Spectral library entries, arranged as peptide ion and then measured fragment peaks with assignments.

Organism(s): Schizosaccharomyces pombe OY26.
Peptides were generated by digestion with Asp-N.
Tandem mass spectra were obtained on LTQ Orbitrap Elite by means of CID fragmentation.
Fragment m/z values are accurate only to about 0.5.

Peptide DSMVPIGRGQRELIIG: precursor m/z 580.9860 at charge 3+
- [316.10,63] [b3-H2O]
- [334.15,49] [b3]
- [405.24,16]
- [415.43,16]
- [433.23,71] [b4]
- [434.23,14] [b4 iso1]
- [437.07,15]
- [518.67,13]
- [550.29,17]
- [617.69,46]
- [623.63,11]
- [655.17,999] [y12++]
- [656.08,65]
- [656.68,12]
- [698.19,17]
- [704.70,140] [y13++]
- [720.59,11]
- [721.44,10]
- [768.23,63]
- [770.20,92] [y14++]
- [771.32,14]
- [777.23,305] [b14++]
- [778.08,25]
- [784.26,13]
- [833.45,14]
- [834.34,21]
Estimated probability: 99%